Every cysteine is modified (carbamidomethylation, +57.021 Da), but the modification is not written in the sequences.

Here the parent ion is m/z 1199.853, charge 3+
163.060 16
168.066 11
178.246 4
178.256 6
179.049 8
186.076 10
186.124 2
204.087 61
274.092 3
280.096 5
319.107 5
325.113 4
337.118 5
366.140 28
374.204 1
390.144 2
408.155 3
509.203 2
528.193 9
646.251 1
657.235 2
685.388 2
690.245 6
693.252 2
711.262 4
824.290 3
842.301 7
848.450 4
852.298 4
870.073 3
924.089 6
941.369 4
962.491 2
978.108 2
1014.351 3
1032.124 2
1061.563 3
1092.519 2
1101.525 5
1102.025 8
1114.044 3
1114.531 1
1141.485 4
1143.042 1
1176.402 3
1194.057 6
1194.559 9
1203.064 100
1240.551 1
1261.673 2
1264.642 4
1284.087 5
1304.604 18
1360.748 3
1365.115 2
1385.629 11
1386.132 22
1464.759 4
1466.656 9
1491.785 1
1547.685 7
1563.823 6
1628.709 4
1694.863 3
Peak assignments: none made
Best match: no confident match
Observed mass: 3596.537 Da

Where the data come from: The specimen is from Homo sapiens. The sample: run type: pooled QC. Protease for the digest: trypsin. Instrument used: Orbitrap Fusion Lumos. Fragmentation used: HCD.